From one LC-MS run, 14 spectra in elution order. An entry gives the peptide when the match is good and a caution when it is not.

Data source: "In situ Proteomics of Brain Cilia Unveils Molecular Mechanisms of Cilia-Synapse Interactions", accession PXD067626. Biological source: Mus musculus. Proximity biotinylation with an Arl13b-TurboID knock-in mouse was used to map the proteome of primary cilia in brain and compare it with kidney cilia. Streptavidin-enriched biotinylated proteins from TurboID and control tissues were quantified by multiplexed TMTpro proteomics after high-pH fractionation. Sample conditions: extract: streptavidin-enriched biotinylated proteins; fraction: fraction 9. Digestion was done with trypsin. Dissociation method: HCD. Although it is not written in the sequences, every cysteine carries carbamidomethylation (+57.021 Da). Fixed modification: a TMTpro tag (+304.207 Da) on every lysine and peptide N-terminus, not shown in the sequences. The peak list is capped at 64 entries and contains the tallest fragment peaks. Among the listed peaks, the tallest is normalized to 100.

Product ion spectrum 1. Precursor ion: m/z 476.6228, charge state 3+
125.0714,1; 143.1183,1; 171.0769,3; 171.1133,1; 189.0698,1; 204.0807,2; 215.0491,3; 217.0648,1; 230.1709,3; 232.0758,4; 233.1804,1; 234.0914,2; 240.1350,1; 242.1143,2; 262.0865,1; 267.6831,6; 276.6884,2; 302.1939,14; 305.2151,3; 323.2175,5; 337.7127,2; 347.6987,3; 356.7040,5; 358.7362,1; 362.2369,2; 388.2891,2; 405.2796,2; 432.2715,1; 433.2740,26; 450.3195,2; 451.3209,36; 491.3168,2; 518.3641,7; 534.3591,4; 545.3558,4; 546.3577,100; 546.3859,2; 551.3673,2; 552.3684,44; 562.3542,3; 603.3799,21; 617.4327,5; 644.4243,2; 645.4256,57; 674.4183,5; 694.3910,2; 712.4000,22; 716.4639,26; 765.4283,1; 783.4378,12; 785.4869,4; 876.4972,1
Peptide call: QLVACTK
ID confidence: near certain, 99%
Modified residues: only the fixed ones; Mass error: +0.2 ppm; Observed mass: 1426.847 Da
Peak assignments: b_2 at 546.3577, b_3 at 645.4256, y_2 at 552.3684, y_1 at 451.3209, b_4 at 716.4639, b_1 at 433.2740, y_3 at 712.4000, y_4 at 783.4378, a_2 at 518.3641, y_2-H2O(2+) at 267.6831, y_3(2+) at 356.7040, a_3 at 617.4327, y_2-H2O at 534.3591, internal AC at 232.0758, y_3-H2O(2+) at 347.6987, tag ion at 305.2151, internal CT-CO at 234.0914, y_2(2+) at 276.6884, a_1 at 405.2796, y_3-H2O at 694.3910, internal AC-CO at 204.0807, internal CT at 262.0865, b_5 at 876.4972, y_4-H2O at 765.4283, internal VA-CO at 143.1183, internal VA at 171.1133

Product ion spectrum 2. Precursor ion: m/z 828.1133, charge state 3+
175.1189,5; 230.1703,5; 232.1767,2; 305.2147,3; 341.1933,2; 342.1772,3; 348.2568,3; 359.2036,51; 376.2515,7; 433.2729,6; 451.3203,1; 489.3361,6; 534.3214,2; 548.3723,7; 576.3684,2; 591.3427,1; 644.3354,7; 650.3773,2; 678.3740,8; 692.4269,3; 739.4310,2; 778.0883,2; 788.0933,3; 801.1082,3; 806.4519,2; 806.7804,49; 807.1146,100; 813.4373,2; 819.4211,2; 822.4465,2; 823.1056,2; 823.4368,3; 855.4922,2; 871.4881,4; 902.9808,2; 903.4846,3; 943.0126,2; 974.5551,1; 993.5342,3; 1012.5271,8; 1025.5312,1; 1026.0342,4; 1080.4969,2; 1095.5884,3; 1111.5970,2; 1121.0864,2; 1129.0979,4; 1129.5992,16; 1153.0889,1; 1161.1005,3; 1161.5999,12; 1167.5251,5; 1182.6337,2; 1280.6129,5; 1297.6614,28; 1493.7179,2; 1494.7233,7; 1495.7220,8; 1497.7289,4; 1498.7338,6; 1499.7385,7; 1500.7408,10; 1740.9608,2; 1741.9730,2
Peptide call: QTGSPGM[+15.9949]IYSTR[+28.0313]YGSPK
ID confidence: long shot, 30%
Observed mass: 2481.318 Da
Peak assignments: p-CH4SO(3+)+i at 807.1146, p-CH4SO(3+) at 806.7804, b_4 at 678.3740, y_2 at 548.3723, b_1 at 433.2729, y_16-CH4SO(2+) at 993.5342, tag ion at 305.2147, y_4 at 692.4269, y_13(2+)+i at 903.4846, y_5 at 855.4922, y_13-CH4SO+i at 1741.9730, b_2 at 534.3214, a_4 at 650.3773, y_13-CH4SO at 1740.9608, y_13(2+) at 902.9808, y_16(2+) at 1025.5312, y_1 at 451.3203, b_3 at 591.3427

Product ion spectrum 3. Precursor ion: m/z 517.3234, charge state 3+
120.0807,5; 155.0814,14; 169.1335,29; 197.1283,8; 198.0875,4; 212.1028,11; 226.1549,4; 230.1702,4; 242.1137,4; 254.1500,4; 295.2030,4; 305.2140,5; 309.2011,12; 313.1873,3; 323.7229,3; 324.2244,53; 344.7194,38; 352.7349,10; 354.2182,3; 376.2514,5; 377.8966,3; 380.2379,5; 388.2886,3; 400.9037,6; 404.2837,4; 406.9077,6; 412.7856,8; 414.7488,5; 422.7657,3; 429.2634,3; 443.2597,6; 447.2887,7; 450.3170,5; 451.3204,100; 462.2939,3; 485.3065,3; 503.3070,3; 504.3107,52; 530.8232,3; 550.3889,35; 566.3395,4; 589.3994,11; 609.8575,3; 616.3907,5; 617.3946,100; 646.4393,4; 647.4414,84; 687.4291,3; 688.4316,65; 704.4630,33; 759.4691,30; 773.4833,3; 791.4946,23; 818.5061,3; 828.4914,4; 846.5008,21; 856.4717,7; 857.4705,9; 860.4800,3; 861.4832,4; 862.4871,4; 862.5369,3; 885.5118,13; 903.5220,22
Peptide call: AAGIAASGPVK
ID confidence: near certain, 99%
Modified residues: only the fixed ones; Mass error: -0.1 ppm; Observed mass: 1548.948 Da
Peak assignments: y_1 at 451.3204, b_4 at 617.3946, y_3 at 647.4414, b_5 at 688.4316, y_3(2+) at 324.2244, b_3 at 504.3107, y_2 at 550.3889, y_4 at 704.4630, b_6 at 759.4691, internal PV-CO at 169.1335, y_5 at 791.4946, b_8 at 903.5220, b_7 at 846.5008, internal GP at 155.0814, b_8-H2O at 885.5118, a_4 at 589.3994, y_4(2+) at 352.7349, internal PV at 197.1283, b_2 at 447.2887, b_1 at 376.2514, tag ion at 305.2140, internal GPV at 254.1500, internal SGP at 242.1137, b_7-H2O at 828.4914, internal AGIA at 313.1873, y_6 at 862.5369, a_7 at 818.5061, y_6-H2O(2+) at 422.7657, y_5-H2O at 773.4833

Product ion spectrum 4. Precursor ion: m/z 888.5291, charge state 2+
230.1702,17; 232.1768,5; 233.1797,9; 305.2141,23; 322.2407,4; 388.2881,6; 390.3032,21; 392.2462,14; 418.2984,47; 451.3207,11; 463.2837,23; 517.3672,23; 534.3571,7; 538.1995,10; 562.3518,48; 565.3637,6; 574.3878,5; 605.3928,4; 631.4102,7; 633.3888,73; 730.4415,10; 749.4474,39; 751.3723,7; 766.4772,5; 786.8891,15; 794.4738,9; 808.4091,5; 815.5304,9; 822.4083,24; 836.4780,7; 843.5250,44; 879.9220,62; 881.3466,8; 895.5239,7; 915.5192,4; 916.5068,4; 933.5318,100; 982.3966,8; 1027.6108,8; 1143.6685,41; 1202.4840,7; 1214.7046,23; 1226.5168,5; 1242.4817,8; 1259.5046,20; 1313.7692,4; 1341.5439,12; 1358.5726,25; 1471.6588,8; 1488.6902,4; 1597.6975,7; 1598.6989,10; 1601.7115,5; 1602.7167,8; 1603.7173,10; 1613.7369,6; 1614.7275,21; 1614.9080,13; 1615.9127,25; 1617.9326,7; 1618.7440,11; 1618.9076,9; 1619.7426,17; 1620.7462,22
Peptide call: SAVAPIPSPSNK
ID confidence: near certain, 99%
Modified residues: only the fixed ones; Mass error: -0.1 ppm; Observed mass: 1775.044 Da
Peak assignments: y_6 at 933.5318, b_4 at 633.3888, b_3 at 562.3518, b_6 at 843.5250, y_8 at 1143.6685, y_4 at 749.4474, tag ion at 305.2141, b_2 at 463.2837, y_9 at 1214.7046, b_1 at 392.2462, y_1 at 451.3207, b_5 at 730.4415, a_6 at 815.5304, b_8 at 1027.6108, a_3 at 534.3571, y_5 at 836.4780, y_2 at 565.3637, y_10 at 1313.7692, a_4 at 605.3928, y_6-NH3 at 916.5068, y_6-H2O at 915.5192

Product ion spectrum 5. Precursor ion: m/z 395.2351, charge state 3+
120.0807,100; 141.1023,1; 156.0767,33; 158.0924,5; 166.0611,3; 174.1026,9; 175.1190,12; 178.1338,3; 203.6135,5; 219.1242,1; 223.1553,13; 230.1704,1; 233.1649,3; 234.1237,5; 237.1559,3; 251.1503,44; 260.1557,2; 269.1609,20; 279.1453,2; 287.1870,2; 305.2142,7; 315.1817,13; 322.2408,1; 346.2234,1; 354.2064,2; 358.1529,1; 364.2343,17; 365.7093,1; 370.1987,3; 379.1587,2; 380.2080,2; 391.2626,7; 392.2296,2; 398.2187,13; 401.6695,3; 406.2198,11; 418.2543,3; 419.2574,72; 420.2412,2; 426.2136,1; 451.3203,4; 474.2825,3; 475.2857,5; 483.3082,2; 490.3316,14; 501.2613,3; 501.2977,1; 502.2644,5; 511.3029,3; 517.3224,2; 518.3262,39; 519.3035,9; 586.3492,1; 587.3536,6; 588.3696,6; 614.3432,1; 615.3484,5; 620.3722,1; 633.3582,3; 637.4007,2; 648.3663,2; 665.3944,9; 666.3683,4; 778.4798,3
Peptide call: NVFLHLH
ID confidence: near certain, 99%
Modified residues: only the fixed ones; Mass error: +0.0 ppm; Observed mass: 1182.683 Da
Peak assignments: imm(F) at 120.0807, b_1 at 419.2574, y_2-H2O at 251.1503, b_2 at 518.3262, y_1 at 156.0767, y_2 at 269.1609, internal LHL at 364.2343, a_2 at 490.3316, internal FLH at 398.2187, y_3 at 406.2198, b_3 at 665.3944, y_4 at 519.3035, tag ion at 305.2142, a_1 at 391.2626, y_3(2+) at 203.6135, y_5 at 666.3683, internal FLHL at 511.3029, b_4 at 778.4798, y_4(2+) at 260.1557, b_3-NH3 at 648.3663, a_3 at 637.4007, b_2-NH3 at 501.2977

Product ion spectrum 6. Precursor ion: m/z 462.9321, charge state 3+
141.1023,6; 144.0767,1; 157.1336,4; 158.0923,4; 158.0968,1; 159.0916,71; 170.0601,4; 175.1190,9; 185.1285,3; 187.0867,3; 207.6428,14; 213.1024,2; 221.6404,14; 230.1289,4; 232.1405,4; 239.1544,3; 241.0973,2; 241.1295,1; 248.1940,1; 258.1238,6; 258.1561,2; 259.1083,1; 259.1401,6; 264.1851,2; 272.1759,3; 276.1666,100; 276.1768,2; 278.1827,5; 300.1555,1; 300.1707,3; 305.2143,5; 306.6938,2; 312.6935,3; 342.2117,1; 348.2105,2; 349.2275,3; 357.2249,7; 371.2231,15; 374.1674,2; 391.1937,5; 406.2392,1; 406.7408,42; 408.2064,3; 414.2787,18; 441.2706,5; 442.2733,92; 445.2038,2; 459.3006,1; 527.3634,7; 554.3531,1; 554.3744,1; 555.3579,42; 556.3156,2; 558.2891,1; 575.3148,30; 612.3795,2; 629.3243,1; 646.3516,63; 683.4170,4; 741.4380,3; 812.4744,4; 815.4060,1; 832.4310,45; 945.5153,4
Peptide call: HIWALADTR
ID confidence: near certain, 99%
Modified residues: only the fixed ones; Mass error: +0.3 ppm; Observed mass: 1385.774 Da
Peak assignments: y_2 at 276.1666, b_1 at 442.2733, imm(W) at 159.0916, y_6 at 646.3516, y_7 at 832.4310, b_4(2+) at 406.7408, b_2 at 555.3579, y_5 at 575.3148, a_1 at 414.2787, b_3(2+) at 371.2231, b_1(2+) at 221.6404, y_1 at 175.1190, a_2 at 527.3634, internal WA at 258.1238, y_2-NH3 at 259.1401, y_3 at 391.1937, b_2(2+) at 278.1827, tag ion at 305.2143, internal AL-CO at 157.1336, internal WA-CO at 230.1289, y_8 at 945.5153, y_1-NH3 at 158.0923, b_4 at 812.4744, internal AL at 185.1285, internal IW-CO at 272.1759, internal IW at 300.1707, y_7-NH3(2+) at 408.2064, b_3 at 741.4380, y_3-NH3 at 374.1674, b_7(2+) at 556.3156, y_2-H2O at 258.1561, y_4-NH3 at 445.2038, internal LAD at 300.1555, y_5-NH3 at 558.2891, y_6-NH3 at 629.3243, y_7-NH3 at 815.4060

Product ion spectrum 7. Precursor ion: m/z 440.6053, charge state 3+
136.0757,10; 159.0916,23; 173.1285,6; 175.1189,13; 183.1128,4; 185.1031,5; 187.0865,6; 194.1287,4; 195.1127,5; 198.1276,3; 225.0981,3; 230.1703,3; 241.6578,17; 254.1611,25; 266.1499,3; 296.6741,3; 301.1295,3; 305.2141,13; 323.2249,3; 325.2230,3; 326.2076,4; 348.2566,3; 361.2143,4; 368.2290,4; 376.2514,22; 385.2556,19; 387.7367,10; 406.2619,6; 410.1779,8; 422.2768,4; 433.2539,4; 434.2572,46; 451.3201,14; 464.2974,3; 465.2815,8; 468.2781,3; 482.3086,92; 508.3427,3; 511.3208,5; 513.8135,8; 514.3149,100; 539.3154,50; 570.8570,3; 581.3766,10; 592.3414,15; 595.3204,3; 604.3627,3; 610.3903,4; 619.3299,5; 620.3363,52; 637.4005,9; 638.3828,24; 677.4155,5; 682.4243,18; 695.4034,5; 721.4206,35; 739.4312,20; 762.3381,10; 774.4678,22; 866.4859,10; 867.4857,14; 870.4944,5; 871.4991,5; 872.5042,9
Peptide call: AYVTVPPLR
ID confidence: near certain, 99%
Modified residues: only the fixed ones; Mass error: +0.5 ppm; Observed mass: 1318.794 Da
Peak assignments: y_4 at 482.3086, b_2 at 539.3154, b_4-H2O at 721.4206, b_3 at 638.3828, b_1 at 376.2514, b_4 at 739.4312, y_3 at 385.2556, y_6 at 682.4243, y_4(2+) at 241.6578, y_1 at 175.1189, tag ion at 305.2141, imm(Y) at 136.0757, y_5 at 581.3766, y_4-NH3 at 465.2815, internal PP at 195.1127, a_2 at 511.3208, y_3-NH3 at 368.2290, a_3 at 610.3903, a_1 at 348.2566, y_4-H2O at 464.2974

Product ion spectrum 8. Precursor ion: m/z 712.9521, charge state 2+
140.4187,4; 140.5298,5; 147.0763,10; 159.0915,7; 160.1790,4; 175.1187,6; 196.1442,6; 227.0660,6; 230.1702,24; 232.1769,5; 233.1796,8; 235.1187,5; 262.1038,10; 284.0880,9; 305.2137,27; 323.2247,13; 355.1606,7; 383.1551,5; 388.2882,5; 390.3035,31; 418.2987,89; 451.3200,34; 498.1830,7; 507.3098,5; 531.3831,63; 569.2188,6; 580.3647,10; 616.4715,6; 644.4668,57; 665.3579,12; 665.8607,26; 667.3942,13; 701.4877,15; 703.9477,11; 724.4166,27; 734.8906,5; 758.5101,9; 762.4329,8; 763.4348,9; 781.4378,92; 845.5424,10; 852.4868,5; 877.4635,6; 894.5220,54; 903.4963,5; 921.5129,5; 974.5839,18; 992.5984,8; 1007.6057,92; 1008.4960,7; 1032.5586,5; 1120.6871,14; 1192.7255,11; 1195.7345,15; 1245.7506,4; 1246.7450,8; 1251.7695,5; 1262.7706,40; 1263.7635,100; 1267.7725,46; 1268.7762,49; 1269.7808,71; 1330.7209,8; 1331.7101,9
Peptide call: ILLGGSEK
ID confidence: near certain, 99%
Modified residues: only the fixed ones; Mass error: +0.1 ppm; Observed mass: 1423.890 Da
Peak assignments: y_5 at 781.4378, y_7 at 1007.6057, b_1 at 418.2987, b_2 at 531.3831, b_3 at 644.4668, y_6 at 894.5220, y_1 at 451.3200, a_1 at 390.3035, y_4 at 724.4166, tag ion at 305.2137, b_7 at 974.5839, b_4 at 701.4877, y_3 at 667.3942, p-H2O(2+) at 703.9477, y_2 at 580.3647, b_6 at 845.5424, b_5 at 758.5101, y_5-H2O at 763.4348, a_3 at 616.4715

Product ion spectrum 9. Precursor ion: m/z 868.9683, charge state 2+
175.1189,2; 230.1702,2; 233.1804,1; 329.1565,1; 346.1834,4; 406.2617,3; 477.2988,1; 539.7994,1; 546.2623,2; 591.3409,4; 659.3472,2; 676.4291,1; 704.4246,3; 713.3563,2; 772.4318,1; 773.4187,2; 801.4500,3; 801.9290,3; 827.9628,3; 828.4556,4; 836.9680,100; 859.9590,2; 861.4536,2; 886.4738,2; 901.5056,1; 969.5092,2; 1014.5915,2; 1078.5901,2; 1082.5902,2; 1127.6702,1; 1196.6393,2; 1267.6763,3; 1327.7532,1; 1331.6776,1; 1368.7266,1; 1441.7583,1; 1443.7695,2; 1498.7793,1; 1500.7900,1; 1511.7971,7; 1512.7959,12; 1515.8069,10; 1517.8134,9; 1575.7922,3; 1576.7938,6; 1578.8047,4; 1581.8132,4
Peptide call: TANLM[+15.9949]NLLAENGR
ID confidence: very likely, 90%
Modified residues: oxidation on M5; Mass error: +0.5 ppm; Observed mass: 1735.922 Da
Peak assignments: p-CH4SO(2+) at 836.9680, y_3 at 346.1834, b_3 at 591.3409, y_12-CH4SO at 1267.6763, b_4 at 704.4246, b_1 at 406.2617, y_5 at 546.2623, y_11-CH4SO at 1196.6393, p-H2O(2+) at 859.9590, y_8 at 886.4738, y_6 at 659.3472, y_9-CH4SO at 969.5092, y_1 at 175.1189, b_7-CH4SO at 1014.5915, b_7 at 1078.5901, y_10-CH4SO at 1082.5902, b_8-CH4SO at 1127.6702, b_6-CH4SO at 901.5056, y_12 at 1331.6776, b_10-CH4SO at 1327.7532, a_4 at 676.4291, y_7 at 772.4318, b_2 at 477.2988, y_3-NH3 at 329.1565

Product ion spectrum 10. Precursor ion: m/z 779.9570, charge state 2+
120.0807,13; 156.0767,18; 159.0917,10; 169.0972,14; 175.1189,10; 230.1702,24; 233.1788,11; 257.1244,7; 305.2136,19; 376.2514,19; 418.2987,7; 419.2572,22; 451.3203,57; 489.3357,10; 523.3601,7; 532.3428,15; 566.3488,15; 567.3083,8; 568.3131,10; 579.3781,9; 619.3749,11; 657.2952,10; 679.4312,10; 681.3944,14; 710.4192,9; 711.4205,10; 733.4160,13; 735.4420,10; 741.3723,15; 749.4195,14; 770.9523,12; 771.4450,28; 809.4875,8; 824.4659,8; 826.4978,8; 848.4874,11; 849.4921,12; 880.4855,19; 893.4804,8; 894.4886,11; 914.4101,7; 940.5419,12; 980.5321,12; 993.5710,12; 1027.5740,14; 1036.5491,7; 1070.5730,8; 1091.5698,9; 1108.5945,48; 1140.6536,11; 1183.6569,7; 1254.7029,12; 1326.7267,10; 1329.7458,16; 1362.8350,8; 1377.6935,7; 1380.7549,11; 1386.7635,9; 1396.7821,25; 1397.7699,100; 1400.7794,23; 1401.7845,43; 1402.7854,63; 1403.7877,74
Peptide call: NLSNFLDK
ID confidence: near certain, 99%
Modified residues: only the fixed ones; Mass error: -1.1 ppm; Observed mass: 1557.899 Da
Peak assignments: y_1 at 451.3203, b_7 at 1108.5945, p-NH3(2+) at 771.4450, b_1 at 419.2572, tag ion at 305.2136, b_5 at 880.4855, b_2 at 532.3428, y_2 at 566.3488, y_6 at 1027.5740, imm(F) at 120.0807, b_4 at 733.4160, p-H2O(2+) at 770.9523, y_5 at 940.5419, b_6 at 993.5710, y_7 at 1140.6536, b_3 at 619.3749, y_3 at 679.4312, b_7-NH3 at 1091.5698, y_4 at 826.4978

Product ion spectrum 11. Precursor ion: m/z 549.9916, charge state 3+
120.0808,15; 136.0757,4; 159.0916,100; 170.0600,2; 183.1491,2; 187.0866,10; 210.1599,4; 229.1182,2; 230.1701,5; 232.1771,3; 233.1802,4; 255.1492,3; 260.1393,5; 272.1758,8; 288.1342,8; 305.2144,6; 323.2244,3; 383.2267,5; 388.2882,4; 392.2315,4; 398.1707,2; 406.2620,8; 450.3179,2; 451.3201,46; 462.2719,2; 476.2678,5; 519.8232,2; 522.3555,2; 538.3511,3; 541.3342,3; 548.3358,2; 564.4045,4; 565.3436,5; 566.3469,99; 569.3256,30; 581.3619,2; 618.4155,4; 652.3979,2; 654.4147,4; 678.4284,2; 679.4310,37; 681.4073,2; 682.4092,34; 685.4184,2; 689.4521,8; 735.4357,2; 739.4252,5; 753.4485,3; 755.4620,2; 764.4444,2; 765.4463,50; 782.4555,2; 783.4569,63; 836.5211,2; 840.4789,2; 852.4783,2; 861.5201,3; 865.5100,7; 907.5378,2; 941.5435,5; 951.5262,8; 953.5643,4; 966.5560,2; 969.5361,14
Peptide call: TYITWIDK
ID confidence: near certain, 99%
Modified residues: only the fixed ones; Mass error: +0.0 ppm; Observed mass: 1646.953 Da
Peak assignments: imm(W) at 159.0916, y_2 at 566.3469, b_4 at 783.4569, b_4-H2O at 765.4463, y_1 at 451.3201, y_3 at 679.4310, b_3 at 682.4092, b_2 at 569.3256, b_5 at 969.5361, internal TW at 288.1342, b_5-H2O at 951.5262, b_1 at 406.2620, y_4 at 865.5100, tag ion at 305.2144, internal TW-CO at 260.1393, a_5 at 941.5435, a_3 at 654.4147, imm(Y) at 136.0757, a_2 at 541.3342, y_2-H2O at 548.3358, a_4 at 755.4620, internal ID at 229.1182, y_5 at 966.5560

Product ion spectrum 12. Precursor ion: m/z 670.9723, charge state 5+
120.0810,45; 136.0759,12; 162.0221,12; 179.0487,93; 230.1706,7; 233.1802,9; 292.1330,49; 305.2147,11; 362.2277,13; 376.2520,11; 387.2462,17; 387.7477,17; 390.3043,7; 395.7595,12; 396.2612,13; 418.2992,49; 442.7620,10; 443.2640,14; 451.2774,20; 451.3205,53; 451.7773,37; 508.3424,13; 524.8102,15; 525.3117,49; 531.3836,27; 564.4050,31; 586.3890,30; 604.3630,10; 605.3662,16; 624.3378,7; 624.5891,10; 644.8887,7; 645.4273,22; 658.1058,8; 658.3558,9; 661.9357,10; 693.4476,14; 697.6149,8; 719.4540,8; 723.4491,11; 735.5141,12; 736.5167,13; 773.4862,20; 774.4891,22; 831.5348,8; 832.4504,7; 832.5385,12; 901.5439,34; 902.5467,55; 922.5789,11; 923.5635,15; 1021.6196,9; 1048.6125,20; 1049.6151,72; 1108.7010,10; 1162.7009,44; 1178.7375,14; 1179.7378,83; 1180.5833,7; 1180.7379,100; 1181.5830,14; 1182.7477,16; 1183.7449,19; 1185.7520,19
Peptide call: APIHPIVQQLHGNNIHFTDGYEIK picked at isotope +1
ID confidence: very likely, 90%
Modified residues: only the fixed ones; Observed mass: 3349.825 Da (M+1 peak)
Peak assignments: y_1 at 451.3205, imm(F) at 120.0810, y_2 at 564.4050, b_3 at 586.3890, y_3 at 693.4476, b_4(2+) at 362.2277, imm(Y) at 136.0759, b_4 at 723.4491, tag ion at 305.2147, b_1 at 376.2520, b_9(2+) at 644.8887

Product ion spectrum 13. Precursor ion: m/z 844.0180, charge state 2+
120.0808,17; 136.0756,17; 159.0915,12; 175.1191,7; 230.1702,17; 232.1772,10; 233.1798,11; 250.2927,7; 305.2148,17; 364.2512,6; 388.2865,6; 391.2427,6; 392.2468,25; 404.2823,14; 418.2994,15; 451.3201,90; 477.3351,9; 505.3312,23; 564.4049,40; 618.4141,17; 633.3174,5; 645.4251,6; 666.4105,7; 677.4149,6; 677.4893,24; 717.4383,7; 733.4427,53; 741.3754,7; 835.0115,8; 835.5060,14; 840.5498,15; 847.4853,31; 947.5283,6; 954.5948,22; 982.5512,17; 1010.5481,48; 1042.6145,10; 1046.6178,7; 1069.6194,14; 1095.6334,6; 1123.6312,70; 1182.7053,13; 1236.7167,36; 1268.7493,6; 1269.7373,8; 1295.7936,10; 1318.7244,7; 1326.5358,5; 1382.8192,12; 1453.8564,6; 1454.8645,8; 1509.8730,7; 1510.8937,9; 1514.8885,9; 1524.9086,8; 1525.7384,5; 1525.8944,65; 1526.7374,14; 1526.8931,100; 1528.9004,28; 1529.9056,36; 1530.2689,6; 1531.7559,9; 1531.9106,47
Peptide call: SLLDNYLIK
ID confidence: near certain, 99%
Modified residues: only the fixed ones; Mass error: +0.1 ppm; Observed mass: 1686.021 Da
Peak assignments: y_1 at 451.3201, b_7 at 1123.6312, b_4 at 733.4427, b_6 at 1010.5481, y_2 at 564.4049, b_8 at 1236.7167, b_5 at 847.4853, b_1 at 392.2468, y_3 at 677.4893, b_2 at 505.3312, y_5 at 954.5948, b_3 at 618.4141, imm(Y) at 136.0756, a_6 at 982.5512, tag ion at 305.2148, y_4 at 840.5498, p-NH3(2+) at 835.5060, y_6 at 1069.6194, y_7 at 1182.7053, y_8 at 1295.7936, a_2 at 477.3351, p-H2O(2+) at 835.0115, a_1 at 364.2512, a_7 at 1095.6334

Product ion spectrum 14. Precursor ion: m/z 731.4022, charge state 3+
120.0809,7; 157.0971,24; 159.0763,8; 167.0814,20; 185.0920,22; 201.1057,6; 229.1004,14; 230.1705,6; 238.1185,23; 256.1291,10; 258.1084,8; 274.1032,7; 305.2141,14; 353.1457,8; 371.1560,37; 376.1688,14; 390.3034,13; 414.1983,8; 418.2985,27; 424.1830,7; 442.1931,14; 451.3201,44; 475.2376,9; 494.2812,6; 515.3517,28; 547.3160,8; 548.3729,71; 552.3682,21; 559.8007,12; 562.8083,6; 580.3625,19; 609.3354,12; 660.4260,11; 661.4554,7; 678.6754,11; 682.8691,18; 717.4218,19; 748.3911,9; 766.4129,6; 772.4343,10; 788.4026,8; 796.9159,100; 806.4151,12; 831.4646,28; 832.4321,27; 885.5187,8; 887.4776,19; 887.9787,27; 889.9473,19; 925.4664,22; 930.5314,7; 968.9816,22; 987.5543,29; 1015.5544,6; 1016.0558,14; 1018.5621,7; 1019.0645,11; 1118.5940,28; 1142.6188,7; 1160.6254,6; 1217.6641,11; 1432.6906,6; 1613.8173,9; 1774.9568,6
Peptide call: LPTT[+79.9663]MKNHEK picked at isotope +1
ID confidence: long shot, 35%
Competing matches: LPTT[+79.9663]MKN[+0.9840]HEK (long shot, 25%); LPT[+79.9663]TMKNHEK picked at isotope +1 (long shot, 20%)
Observed mass: 2191.185 Da (M+1 peak)
Peak assignments for the leading candidate: y_1 at 451.3201, b_2 at 515.3517, y_4 at 831.4646, b_1 at 418.2985, y_3 at 717.4218, y_2 at 580.3625, tag ion at 305.2141, a_1 at 390.3034